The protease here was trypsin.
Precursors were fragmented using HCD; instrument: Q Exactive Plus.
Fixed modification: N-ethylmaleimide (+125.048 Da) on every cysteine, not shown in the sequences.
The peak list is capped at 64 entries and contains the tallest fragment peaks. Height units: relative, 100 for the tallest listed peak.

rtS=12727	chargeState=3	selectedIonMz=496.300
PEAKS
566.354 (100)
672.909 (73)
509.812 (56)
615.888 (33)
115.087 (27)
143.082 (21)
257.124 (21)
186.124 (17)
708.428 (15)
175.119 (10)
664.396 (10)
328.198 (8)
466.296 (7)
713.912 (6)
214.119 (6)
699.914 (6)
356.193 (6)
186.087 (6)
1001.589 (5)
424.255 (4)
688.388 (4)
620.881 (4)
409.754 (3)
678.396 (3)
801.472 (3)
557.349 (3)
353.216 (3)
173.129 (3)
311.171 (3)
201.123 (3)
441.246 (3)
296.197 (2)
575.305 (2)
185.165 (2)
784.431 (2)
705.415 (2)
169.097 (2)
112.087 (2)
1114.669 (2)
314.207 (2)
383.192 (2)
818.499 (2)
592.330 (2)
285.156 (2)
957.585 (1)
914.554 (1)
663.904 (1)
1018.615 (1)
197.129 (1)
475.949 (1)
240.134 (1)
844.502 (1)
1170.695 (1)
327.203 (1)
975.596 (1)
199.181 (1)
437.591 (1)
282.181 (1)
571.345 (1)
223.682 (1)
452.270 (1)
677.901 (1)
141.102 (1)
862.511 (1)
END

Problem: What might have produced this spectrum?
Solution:
- AANVISLLLNFRR, probability 99%

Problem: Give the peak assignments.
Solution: imm R-NH3 (112.087) | a(2) (115.087) | b(2) (143.082) | internal IS-CO (173.129) | y(1) (175.119) | internal AN (186.087) | internal NV-CO (186.124) | internal IS (201.123) | internal NV (214.119) | b(3) (257.124) | internal ANV (285.156) | internal ISL-H2O (296.197) | internal ISL (314.207) | internal NVI (327.203) | a(4) (328.198) | b(4) (356.193) | y(6)(2+) (409.754) | y(7)(2+) (466.296) | y(8)(2+) (509.812) | y(9)-H2O(2+) (557.349) | y(9)(2+) (566.354) | y(4)-NH3 (575.305) | y(4) (592.330) | y(10)(2+) (615.888) | y(11)-H2O(2+) (663.904) | y(11)-NH3(2+) (664.396) | y(11)(2+) (672.909) | y(5)-NH3 (688.388) | y(12)-NH3(2+) (699.914) | y(5) (705.415) | y(12)(2+) (708.428) | y(6)-NH3 (801.472) | y(6) (818.499) | y(7)-NH3 (914.554) | y(8)-NH3 (1001.589) | y(8) (1018.615) | y(9)-NH3 (1114.669)

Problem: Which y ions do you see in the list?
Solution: y1, y4, y5, y6, y7, y8, y9, y10, y11 and y12.

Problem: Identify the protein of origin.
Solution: carnitine O-palmitoyltransferase (whd, Q9V3K9), residues 272 to 284.

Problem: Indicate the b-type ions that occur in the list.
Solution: b2, b3 and b4.

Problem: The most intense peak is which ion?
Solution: Peak at m/z 566.354, assigned y(9)(2+): the last 9 residues (ISLLLNFRR), charge 2+.